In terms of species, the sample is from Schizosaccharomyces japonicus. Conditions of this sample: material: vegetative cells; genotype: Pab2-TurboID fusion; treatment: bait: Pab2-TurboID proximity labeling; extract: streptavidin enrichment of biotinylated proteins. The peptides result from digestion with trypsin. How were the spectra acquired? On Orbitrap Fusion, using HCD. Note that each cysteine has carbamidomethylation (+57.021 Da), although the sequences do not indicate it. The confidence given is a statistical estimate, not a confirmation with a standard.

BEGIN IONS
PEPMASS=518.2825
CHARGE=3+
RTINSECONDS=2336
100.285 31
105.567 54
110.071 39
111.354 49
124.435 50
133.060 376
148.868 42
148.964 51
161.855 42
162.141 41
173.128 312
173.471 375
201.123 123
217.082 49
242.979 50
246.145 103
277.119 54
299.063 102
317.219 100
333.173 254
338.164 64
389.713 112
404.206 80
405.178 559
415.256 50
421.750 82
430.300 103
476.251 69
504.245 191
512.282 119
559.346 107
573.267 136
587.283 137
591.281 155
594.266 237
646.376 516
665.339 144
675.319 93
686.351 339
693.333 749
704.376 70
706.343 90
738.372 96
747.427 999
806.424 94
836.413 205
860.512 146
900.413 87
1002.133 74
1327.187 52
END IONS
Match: GTSHGPGVLTSELGLK [0.90]
Modifications: none
Monoisotopic mass: 1551.8257 Da
Error: -0.0 ppm
Intensity explained: 44%
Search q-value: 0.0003
Protein's organism: Schizosaccharomyces japonicus
Residues the ladder does not order: G1-G7, G14-K16
Assigned peaks: 110.071: H immonium, 217.082: int. SE, 317.219: y3+, 338.164: b8-H2O++, 421.750: y8-H2O++, 430.300: y4+, 512.282: parent-H2O+++, 559.346: y5+, 594.266: b7+, 646.376: y6+, 665.339: a8+, 675.319: b8-H2O+, 693.333: b8+, 747.427: y7+, 806.424: b9+, 860.512: y8+